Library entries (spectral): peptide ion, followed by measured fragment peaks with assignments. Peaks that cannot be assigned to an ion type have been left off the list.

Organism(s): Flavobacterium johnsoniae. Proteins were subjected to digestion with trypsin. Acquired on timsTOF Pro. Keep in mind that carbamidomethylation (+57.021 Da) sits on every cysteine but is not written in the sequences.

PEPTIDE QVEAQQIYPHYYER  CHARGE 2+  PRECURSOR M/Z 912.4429
1823.88, 100.0 "prec+"
864.40, 19.3 "y6+"
1467.71, 12.6 "y11+"
667.30, 11.4 "b6-NH3+"
1268.61, 9.6 "y9+"
556.27, 8.1 "b5+"
797.43, 6.2 "b7+"
630.29, 5.4 "y4+"
1140.55, 5.3 "y8+"
457.21, 5.2 "int EAQQ"
684.34, 5.1 "b6+"
1396.66, 4.0 "y10+"
1027.47, 3.3 "y7+"
690.33, 2.5 "y10-NH3++"
903.42, 2.3 "prec-H2O++"
467.23, 2.3 "y3+"
How sure: almost certain, 99%